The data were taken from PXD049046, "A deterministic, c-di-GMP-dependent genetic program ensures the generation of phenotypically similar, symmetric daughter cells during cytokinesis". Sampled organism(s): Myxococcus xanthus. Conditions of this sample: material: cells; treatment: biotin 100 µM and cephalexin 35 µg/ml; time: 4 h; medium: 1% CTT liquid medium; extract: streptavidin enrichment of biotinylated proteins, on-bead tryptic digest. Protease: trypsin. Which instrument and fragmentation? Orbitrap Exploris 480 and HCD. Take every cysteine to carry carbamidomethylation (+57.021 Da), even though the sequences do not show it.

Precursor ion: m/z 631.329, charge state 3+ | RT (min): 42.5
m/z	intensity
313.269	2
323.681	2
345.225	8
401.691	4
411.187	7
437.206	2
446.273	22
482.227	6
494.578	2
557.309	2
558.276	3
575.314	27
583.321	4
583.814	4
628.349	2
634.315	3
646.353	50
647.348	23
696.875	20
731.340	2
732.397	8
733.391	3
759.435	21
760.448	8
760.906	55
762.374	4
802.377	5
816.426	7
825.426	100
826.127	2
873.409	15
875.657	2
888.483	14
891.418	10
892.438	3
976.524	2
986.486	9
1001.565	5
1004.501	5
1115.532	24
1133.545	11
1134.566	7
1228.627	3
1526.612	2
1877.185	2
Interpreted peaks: no ion series assigned
Top candidate: not identified